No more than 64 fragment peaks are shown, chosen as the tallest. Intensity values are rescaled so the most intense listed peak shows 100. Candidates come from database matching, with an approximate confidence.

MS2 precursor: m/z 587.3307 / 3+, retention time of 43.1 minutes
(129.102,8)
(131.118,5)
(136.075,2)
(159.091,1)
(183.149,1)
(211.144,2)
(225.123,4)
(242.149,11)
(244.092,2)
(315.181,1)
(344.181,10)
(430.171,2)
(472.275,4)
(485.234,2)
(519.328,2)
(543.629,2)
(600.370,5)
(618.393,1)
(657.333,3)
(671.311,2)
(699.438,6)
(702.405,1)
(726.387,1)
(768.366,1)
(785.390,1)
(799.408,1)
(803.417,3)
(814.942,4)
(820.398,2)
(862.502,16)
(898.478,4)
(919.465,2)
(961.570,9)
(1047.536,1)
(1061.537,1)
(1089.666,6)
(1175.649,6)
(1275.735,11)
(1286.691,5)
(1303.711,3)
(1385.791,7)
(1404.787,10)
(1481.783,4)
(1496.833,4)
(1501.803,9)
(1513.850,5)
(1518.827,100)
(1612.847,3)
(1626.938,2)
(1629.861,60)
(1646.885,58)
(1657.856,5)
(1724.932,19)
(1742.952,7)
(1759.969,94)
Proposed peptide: IQNEWKVYVKKPLD [99%]
Modified residues: none
Cleavages seen: 13 of 13
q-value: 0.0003
Source protein: FAT atypical cadherin 1 (FAT1, A0A3Q1M5W5)
Organism: Bos taurus
Precursor neutral mass: 1758.970 Da
Order not shown by the fragments: none
Ions assigned:
ion	m/z
Imm-Y	136.075
Imm-W	159.091
internal PL-CO	183.149
internal PL	211.144
b2-NH3	225.123
b2	242.149
internal NE	244.092
internal WK	315.181
y3	344.181
internal NEW	430.171
y4	472.275
b4	485.234
internal YVKK	519.328
y5	600.370
b5	671.311
y6	699.438
b6	799.408
y13-H2O²⁺	814.942
y7	862.502
b7	898.478
y8	961.570
b8	1061.537
y9	1089.666
y10	1275.735
y11	1404.787
b12-NH3	1496.833
y12-NH3	1501.803
b12	1513.850
y12	1518.827
b13	1626.938
y13-NH3	1629.861
y13	1646.885
precursor	1759.969

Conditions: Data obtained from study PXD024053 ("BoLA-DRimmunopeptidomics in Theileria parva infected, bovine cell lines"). Sample organism: Bos taurus. Protease digestion: not performed.